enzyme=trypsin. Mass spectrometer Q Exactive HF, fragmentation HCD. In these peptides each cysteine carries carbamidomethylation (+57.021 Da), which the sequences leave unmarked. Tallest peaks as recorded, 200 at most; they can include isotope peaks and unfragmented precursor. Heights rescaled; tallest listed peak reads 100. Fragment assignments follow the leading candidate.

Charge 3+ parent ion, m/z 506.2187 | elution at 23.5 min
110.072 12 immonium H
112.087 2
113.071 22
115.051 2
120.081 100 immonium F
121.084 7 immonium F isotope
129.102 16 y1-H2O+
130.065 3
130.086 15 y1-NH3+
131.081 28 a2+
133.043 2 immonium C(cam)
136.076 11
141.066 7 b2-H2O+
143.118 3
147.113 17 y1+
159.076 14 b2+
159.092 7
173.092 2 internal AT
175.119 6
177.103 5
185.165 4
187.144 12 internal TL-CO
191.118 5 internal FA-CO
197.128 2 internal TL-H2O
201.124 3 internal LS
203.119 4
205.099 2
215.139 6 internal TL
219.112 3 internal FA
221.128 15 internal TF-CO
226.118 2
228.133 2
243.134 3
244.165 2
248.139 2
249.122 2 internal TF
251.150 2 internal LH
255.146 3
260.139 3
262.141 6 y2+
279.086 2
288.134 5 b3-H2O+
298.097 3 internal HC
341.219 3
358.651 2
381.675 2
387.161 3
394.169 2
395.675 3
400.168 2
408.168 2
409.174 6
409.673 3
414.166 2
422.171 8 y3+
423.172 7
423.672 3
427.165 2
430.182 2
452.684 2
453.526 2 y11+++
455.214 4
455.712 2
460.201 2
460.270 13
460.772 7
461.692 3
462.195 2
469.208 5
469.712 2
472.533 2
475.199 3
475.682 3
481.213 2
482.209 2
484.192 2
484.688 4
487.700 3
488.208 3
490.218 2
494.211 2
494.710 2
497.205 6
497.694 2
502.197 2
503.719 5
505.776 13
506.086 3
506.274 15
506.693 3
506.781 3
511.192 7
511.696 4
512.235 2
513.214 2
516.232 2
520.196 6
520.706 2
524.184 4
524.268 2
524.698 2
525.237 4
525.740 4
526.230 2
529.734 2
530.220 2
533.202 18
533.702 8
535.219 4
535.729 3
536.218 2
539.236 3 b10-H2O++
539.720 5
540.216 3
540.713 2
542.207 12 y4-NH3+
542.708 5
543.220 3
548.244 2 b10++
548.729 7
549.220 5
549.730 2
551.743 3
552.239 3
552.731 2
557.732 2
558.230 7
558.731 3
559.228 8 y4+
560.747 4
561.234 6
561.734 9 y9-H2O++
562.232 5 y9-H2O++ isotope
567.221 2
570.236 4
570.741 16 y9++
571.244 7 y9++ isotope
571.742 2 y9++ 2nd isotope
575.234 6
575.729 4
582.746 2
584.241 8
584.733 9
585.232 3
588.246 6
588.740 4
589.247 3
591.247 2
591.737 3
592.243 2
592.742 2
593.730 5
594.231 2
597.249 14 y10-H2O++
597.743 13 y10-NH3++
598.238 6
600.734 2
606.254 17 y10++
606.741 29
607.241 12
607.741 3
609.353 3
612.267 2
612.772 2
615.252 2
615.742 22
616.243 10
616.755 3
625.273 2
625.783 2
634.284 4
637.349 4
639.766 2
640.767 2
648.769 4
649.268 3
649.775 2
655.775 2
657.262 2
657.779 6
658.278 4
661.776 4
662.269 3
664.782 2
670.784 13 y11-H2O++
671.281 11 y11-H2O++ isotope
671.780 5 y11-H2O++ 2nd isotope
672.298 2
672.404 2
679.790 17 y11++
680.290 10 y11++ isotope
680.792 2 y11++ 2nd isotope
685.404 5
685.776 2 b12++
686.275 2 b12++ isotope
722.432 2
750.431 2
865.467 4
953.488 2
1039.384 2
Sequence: GTFATLSELHCDK + a calcium ion in place of two protons (+37.947 Da) (site open), probability 0.90